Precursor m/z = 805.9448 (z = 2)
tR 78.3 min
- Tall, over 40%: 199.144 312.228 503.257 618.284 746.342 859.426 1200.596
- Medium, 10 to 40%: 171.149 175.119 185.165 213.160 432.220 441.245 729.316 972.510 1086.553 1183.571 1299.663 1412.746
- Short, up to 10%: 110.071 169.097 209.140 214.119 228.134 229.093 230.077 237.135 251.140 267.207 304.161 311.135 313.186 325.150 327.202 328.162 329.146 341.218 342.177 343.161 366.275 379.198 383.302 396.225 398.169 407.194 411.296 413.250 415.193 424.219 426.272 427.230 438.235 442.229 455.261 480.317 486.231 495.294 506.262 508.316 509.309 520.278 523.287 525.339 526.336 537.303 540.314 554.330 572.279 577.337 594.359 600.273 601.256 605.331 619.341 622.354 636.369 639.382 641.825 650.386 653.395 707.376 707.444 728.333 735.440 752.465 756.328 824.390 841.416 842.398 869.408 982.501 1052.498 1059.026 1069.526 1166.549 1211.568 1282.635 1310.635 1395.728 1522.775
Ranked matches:
  VVLVNNILQN(+0.98)AQER (prob. 0.99)
Modifications: deamidation on N10 | Calculated monoisotopic mass: 1609.8788 Da | Cleavages seen: 12 of 13 | From protein: SNARE-associated protein Snapin (Snapin, Q9Z266) | Measured neutral mass: 1609.875 Da
Assigned peaks: {"a2": 171.15, "y1": 175.12, "internal VL-28": 185.17, "b2": 199.14, "internal VL": 213.16, "internal VN": 214.12, "internal NI": 228.13, "internal NN": 229.09, "y2": 304.16, "internal AQE-18": 311.14, "b3": 312.23, "internal LVN": 327.20, "internal VNN": 328.16, "internal AQE": 329.15, "internal NIL": 341.22, "internal NNI": 342.18, "a4": 383.30, "b4": 411.30, "y3-17": 415.19, "internal VLVN": 426.27, "y3": 432.22, "internal LVNN": 441.25, "internal NNIL": 455.26, "y4-17": 486.23, "y4": 503.26, "b5-17": 508.32, "b5": 525.34, "y5-18": 600.27, "y5-17": 601.26, "y5": 618.28, "b6-17": 622.35, "b6": 639.38, "y11-17^2": 641.83, "y6-18": 728.33, "y6-17": 729.32, "b7-17": 735.44, "y6": 746.34, "b7": 752.47, "y7-18": 841.42, "y7-17": 842.40, "y7": 859.43, "y8": 972.51, "y9-17": 1069.53, "y9": 1086.55, "y10-17": 1183.57, "y10": 1200.60, "y11-17": 1282.64, "y11": 1299.66, "y12-17": 1395.73, "y12": 1412.75}

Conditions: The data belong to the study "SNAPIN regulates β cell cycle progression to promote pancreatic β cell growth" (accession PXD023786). The sample under study is from Mus musculus. Sample conditions: strain: Min6; material: pancreatic beta cell line cells; treatment: anti-Flag pull-down; extract: Flag immunoprecipitation eluate. The peptides result from digestion with trypsin. Peptides were fragmented with HCD and the spectra were recorded on Orbitrap Fusion Lumos.